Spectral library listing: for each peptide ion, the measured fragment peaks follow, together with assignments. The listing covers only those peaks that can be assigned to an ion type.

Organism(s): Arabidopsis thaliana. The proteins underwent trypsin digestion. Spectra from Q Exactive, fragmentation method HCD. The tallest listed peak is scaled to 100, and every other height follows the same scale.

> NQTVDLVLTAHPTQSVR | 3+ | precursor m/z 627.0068
175.119 11 <y1> / 226.082 34 <b2-NH3> / 243.109 64 <b2> / 316.151 10 <internal TVD> / 326.146 14 <b3-H2O> /
328.187 12 <internal VDL> / 412.723 6 <y7++> / 425.214 7 <b4-H2O> / 429.235 7 <internal TVDL> / 448.240 8 <y8++> /
498.765 21 <y9++> / 555.306 44 <y10++> / 604.840 27 <y11++> / 621.003 22 <prec-H2O+++> / 621.338 28 <prec-H2O+++ 13C> /
661.382 15 <y12++> / 687.379 60 <y6> / 718.898 49 <y13++> / 768.429 43 <y14++> / 818.955 100 <y15++> /
824.435 30 <y7> / 874.472 7 <y16-NH3++> / 895.477 18 <y8> / 996.525 26 <y9> / 1109.606 29 <y10>
Match probability: 99%